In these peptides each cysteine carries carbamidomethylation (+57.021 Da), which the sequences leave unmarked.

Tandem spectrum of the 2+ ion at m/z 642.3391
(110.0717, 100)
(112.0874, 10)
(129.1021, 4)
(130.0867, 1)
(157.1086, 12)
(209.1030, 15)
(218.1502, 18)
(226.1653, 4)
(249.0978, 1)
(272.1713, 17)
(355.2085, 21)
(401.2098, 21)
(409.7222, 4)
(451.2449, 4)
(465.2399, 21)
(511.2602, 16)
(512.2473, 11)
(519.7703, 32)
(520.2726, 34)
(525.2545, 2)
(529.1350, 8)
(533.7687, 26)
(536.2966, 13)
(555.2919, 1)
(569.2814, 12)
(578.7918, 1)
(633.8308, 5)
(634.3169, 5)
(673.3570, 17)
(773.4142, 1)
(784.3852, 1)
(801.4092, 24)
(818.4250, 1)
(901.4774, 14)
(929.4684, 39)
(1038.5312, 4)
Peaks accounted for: imm H (110.0717), b7 (929.4684), b8^2+ (533.7687), b6 (801.4092), b7^2+ (465.2399), y3 (355.2085), b6^2+ (401.2098), y2 (218.1502), b5 (673.3570), HA internal (209.1030), a7 (901.4774), b4 (536.2966), b9^2+ (569.2814), imm R-NH3 (112.0874), precursor-NH3^2+ (633.8308), y1-H2O (129.1021), b8-NH3^2+ (525.2545), b6-NH3 (784.3852), y1-NH3 (130.0867), a6 (773.4142), y9-H2O^2+ (555.2919)
Match: RHLEHQQHAK - secure
Mods: none
Chemical formula: C54H86N22O15
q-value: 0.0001
Protein's organism: Arabidopsis thaliana

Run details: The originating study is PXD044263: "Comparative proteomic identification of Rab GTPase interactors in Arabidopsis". The origin of the sample is Arabidopsis thaliana. Experimental condition: strain: Col-0; material: roots; treatment: naphthyl acetic acid; dose: 5 µM; time: 3 days after treatment (17 days growth); medium: 0.3x Murashige and Skoog, 1% sucrose, liquid; extract: anti-GFP co-immunoprecipitation of crosslinked microsomes. The protease used was trypsin. These spectra were measured on Q Exactive.